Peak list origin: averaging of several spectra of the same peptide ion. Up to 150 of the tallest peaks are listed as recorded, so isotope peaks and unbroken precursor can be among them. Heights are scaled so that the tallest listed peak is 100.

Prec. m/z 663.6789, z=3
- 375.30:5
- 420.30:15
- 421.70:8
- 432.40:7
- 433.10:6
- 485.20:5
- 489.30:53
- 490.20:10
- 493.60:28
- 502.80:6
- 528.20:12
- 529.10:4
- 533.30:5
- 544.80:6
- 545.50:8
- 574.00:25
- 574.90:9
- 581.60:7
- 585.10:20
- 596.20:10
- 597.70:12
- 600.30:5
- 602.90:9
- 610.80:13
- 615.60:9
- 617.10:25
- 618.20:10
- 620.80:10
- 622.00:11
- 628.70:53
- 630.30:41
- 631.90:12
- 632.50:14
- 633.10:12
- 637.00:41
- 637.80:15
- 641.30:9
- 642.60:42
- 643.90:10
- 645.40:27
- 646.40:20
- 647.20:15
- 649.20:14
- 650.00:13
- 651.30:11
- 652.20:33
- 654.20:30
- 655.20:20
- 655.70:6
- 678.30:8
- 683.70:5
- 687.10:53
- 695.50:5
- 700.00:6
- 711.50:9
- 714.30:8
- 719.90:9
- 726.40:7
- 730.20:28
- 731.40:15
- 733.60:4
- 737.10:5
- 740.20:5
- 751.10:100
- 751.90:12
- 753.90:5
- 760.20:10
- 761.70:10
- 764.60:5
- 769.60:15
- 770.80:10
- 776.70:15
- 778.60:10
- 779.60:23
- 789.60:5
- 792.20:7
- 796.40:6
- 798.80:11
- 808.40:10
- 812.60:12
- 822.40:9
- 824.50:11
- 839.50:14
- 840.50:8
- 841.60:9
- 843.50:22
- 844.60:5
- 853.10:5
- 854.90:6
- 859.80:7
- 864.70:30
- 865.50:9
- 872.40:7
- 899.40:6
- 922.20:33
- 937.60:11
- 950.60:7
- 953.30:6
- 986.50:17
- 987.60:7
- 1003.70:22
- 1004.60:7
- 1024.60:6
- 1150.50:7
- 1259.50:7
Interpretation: RPETQNLFC[Carbamidomethyl]IIQGGLDK
Certainty: secure, 99%
Monoisotopic mass: 1988.0149 Da
Matched intensity: 36%
Protein: Queuine tRNA-ribosyltransferase catalytic subunit (SPAC1687.19c, O94460)
Residues: 184-200
Stretches of unproven order: R1-N6
Identified fragments: {"751.10": "b12 2+", "489.30": "y5", "687.10": "b11 2+", "630.30": "b10 2+", "922.20": "b16 2+", "864.70": "b15 2+", "574.00": "b9 2+", "779.60": "b13 2+", "843.50": "y8", "1003.70": "y9", "986.50": "b8", "420.30": "b7 2+", "839.50": "b7", "632.50": "y11 2+", "490.20": "y5 13C", "822.40": "b7-NH3", "840.50": "b7 13C", "1004.60": "y9 13C", "432.40": "y4", "1150.50": "y10", "726.40": "b6", "1259.50": "b10", "987.60": "b8 13C", "375.30": "y3", "844.60": "y8 13C", "600.30": "y6-NH3"}

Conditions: The sample analysed here came from Schizosaccharomyces pombe. Fragmentation technique: CID. Fragments were measured at unit resolution, so match them within 0.5 m/z.